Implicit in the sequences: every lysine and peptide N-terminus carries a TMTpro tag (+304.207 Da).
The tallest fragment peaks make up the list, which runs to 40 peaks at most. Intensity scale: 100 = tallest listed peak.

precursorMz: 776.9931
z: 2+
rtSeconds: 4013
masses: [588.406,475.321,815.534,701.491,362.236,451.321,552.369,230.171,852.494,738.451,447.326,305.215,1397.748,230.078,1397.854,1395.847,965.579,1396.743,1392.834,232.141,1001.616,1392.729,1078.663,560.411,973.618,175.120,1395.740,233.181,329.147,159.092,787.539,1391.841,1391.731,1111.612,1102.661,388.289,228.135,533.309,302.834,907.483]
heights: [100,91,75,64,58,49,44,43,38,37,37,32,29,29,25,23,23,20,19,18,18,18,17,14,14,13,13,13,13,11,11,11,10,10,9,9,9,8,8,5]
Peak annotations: b3 at 588.406, b2 at 475.321, b5 at 815.534, b4 at 701.491, b1 at 362.236, y1 at 451.321, y2 at 552.369, y4 at 852.494, y3 at 738.451, a2 at 447.326, intact tag at 305.215, y5 at 965.579, b6 at 1001.616, y6 at 1078.663, a3 at 560.411, a6 at 973.618, immonium W at 159.092, a5 at 787.539, b7 at 1102.661, LN internal at 228.135
Candidate sequences:
#1 GILLNWTK - firm, 99%
Modifications: only the fixed ones | Elemental formula: C61[13C]14H123N13[15N]4O17 | Precursor error: +5.3 ppm | Cleavages seen: 7 of 7 | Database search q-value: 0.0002 | Neutral mass: 1551.972 Da | Order taken from the database: none

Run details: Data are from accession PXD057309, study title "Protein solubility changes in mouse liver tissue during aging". Material from Mus musculus was analysed. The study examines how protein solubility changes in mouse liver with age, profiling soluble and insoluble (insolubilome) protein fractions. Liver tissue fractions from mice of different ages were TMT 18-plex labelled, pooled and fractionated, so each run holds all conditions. Liver fractions run on short gels, in-gel trypsin digestion, TMT 18-plex labelling, pooled, basic pH reverse-phase offline fractionation, nano C18 acidic LC-MS/MS (90 min) in data-dependent HCD mode. Digestion protease: trypsin. Fragmentation was carried out by HCD, with Orbitrap Exploris 480 as the instrument.